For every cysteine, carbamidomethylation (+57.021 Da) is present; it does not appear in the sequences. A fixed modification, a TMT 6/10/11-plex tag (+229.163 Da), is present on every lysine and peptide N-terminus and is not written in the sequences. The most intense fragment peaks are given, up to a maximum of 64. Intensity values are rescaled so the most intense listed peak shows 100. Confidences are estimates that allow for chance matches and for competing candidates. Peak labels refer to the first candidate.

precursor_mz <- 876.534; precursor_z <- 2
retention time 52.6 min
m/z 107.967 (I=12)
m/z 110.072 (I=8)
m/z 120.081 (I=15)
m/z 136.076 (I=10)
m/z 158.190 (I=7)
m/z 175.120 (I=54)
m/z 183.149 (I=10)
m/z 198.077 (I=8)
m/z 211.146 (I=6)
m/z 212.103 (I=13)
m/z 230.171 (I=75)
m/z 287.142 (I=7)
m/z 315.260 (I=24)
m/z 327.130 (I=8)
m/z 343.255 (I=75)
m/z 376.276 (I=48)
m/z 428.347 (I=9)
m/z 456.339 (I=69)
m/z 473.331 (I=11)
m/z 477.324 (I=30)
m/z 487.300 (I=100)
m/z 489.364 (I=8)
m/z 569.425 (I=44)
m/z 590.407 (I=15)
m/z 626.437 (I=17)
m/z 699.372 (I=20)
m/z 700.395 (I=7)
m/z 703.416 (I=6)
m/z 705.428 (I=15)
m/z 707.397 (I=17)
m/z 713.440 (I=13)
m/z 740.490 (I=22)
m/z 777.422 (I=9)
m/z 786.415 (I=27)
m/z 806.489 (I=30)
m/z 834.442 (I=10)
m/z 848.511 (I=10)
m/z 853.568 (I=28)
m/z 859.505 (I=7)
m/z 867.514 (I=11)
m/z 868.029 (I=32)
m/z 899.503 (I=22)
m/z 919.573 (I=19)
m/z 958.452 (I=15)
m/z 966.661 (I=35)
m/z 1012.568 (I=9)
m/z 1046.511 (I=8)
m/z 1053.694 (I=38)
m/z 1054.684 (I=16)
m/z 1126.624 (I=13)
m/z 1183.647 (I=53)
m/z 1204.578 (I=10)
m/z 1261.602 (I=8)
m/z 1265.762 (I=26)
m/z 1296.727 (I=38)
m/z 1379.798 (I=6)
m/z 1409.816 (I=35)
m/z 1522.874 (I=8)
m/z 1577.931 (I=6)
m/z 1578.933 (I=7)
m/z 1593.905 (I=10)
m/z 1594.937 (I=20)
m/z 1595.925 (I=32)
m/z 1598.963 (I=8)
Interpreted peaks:
175.12  y1
230.17  whole tag
315.26  a1
327.13  internal PDN
343.26  b1
428.35  a2
456.34  b2
487.30  y4
569.43  b3
626.44  b4
699.37  y6
740.49  b5
786.42  y7
853.57  b6
867.51  parent-H2O 2+
868.03  parent-NH3 2+
899.50  y8
966.66  b7
1012.57  y9
1053.69  b8
1126.62  y10
1183.65  y11
1265.76  b10
1296.73  y12
1379.80  b11
1409.82  y13
1577.93  b13
1578.93  b13 isotope
Best match: LLLGNLLSPDNVVR
Probability: 99%
Lower-ranked matches: -
Modifications: only the fixed ones
Monoisotopic mass: 1751.0508 Da
Explained intensity: 65%
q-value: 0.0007
Measured neutral mass: 1751.053 Da
Termini: one end was not made by the enzyme
Order taken from the database: P9-D10

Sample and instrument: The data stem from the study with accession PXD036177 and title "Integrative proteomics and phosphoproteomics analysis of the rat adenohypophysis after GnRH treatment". Sample origin: Rattus norvegicus. Cleaved with trypsin. Instrument = Q Exactive HF; fragmentation = HCD.